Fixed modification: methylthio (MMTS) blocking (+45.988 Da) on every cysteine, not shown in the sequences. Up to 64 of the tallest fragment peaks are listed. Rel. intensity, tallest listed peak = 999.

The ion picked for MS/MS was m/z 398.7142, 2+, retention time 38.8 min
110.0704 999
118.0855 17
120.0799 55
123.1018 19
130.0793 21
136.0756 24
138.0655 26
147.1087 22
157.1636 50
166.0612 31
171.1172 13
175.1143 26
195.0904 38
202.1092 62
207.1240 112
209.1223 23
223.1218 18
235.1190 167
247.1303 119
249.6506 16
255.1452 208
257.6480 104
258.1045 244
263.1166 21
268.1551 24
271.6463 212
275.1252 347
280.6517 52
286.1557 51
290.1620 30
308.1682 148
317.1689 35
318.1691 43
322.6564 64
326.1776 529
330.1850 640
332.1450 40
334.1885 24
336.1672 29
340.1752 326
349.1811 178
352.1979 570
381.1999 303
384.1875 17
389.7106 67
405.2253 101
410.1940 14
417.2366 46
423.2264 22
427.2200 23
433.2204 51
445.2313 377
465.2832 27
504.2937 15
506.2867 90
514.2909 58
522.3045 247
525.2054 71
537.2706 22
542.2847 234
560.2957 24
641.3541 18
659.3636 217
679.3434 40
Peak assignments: 118.09 y1 +V | 255.15 y2 +H | 352.20 y3 +P | 465.28 y4 +L | 522.30 y5 +G | 659.36 y6 +H | 330.19 y6++ | 275.13 b2 +HH | 332.15 b3 +G | 445.23 b4 +L | 223.12 b4++ | 542.28 b5 +P | 271.65 b5++ | 679.34 b6 +H | 340.18 b6++ | 334.19 y3-H2O | 427.22 b4-H2O | 247.13 a2 | 417.24 a4 | 514.29 a5 | 389.71 p-H2O++ | 207.12 int PH-CO | 235.12 int PH | 405.23 int HGLP | 110.07 H immonium
Best match: HHGLPHV (0.99)
Monoisotopic mass: 795.4140 Da; Error: -0.2 ppm; Explained intensity: 67%; Cleavages seen: 6 of 6; Protein match: Myoglobin-1 (myb-1, G3C8V8); Measured neutral mass: 795.414 Da; Cleavage: one end was not made by the enzyme; Residues the ladder does not order: none

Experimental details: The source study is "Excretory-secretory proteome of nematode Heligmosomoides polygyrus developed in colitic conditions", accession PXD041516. Source organism: Heligmosomoides polygyrus bakeri. Recorded for this sample: material: excretory-secretory products; time: L4 stage (6 days post infection). Enzyme used for proteolysis: trypsin. Instrument = LTQ Orbitrap Elite.